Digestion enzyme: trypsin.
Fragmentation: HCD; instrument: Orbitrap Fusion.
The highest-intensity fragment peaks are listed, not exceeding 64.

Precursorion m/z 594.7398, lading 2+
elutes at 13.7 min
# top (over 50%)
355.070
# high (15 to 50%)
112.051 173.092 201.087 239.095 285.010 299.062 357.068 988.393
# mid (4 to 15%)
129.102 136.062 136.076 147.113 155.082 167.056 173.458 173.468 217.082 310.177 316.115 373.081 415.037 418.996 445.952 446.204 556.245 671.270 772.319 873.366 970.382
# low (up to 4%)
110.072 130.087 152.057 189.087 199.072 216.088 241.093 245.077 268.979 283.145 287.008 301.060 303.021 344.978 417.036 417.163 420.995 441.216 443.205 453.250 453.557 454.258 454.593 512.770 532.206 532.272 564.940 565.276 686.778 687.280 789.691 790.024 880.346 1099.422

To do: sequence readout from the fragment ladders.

Given a precursor m/z of 594.7398 and a charge of 2+, the neutral mass equals 1187.465 Da.

y series, C-terminal end first, starting from the mass of water plus a proton (19.018):
y1 147.113: +128.095 = K
y2 310.177: +163.064 = Y
y3 441.216: +131.039 = M
y4 556.245: +115.029 = D
y5 671.270: +115.025 = D
y6 772.319: +101.049 = T
y7 873.366: +101.047 = T
y8 988.393: +115.027 = D
From the last y ion up to MH+: 200.08 = maybe A + E; order not shown

The b series is read from the N-terminus and starts from a proton (1.007):
b2 201.087: +200.080 = maybe A + E; order not shown
b3 316.115: +115.028 = D
b4 417.163: +101.048 = T

What the steps support is <gap 200.080>DTTDDMYK; they leave the rest open.

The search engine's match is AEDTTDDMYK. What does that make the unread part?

AE accounts for the 200.080 gap (calc. 200.080).
Its calculated mass is 1187.465 Da, and the precursor gives 1187.465.

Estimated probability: 0.99
Ion assignments:
173.092 → a2
988.393 → y8
201.087 → b2
873.366 → y7
772.319 → y6
147.113 → y1
671.270 → y5
310.177 → y2
970.382 → y8-H2O
316.115 → b3
136.076 → immonium Y
129.102 → y1-H2O
556.245 → y4
130.087 → y1-NH3
1099.422 → y9-H2O
441.216 → y3
417.163 → b4